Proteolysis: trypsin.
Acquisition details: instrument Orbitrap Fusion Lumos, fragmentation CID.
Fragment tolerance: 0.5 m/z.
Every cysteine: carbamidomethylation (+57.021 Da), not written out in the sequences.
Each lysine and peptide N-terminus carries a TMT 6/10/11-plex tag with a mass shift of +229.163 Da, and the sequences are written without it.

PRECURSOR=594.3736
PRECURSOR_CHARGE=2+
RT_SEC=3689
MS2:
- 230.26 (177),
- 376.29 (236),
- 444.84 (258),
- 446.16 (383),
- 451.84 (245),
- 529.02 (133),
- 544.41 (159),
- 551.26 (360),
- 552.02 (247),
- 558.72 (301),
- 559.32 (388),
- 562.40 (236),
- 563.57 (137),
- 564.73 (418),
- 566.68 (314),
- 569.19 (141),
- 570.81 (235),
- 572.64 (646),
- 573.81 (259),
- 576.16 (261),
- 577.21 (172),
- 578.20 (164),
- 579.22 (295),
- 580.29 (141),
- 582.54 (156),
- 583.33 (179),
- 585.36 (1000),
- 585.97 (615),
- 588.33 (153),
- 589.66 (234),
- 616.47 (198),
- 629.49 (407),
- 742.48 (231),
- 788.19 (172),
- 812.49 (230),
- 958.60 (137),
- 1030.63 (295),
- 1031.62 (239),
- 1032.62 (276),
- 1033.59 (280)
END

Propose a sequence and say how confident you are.
SELGPVK [very likely, 90%]

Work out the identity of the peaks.
376.29 is y1 | 446.16 is b2 | 559.32 is b3 | 585.36 is parent-H2O 2+ | 588.33 is a4 | 616.47 is b4 | 629.49 is y4 | 742.48 is y5 | 812.49 is b6

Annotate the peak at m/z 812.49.
Assignment for m/z 812.49: b6, i.e. the first 6 residues (SELGPV), charge 1+.

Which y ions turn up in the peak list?
y1, y4 and y5.

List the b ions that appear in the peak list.
b2, b3, b4 and b6.